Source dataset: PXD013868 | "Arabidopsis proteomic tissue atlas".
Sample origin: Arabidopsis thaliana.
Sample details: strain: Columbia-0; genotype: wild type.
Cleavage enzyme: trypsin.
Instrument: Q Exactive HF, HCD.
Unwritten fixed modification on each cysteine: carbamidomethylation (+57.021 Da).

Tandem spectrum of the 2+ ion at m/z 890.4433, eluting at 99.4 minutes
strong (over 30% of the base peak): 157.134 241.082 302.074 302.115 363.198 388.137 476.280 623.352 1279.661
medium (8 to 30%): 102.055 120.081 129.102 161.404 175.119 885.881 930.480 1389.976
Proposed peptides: {"EEEINSLDNLFLTSR": 0.90}
PTMs: none
Molecular formula: C76H122N20O29
Precursor mass error: +1.9 ppm
Matched intensity: 56%
Bonds covered: 6 of 14
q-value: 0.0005
Measured neutral mass: 1778.872 Da
Labelled peaks:
ion	m/z
y1	175.12
y3	363.20
y4	476.28
y5	623.35
y11	1279.66
b3	388.14
b2-H2O	241.08
a1	102.06
Imm-F	120.08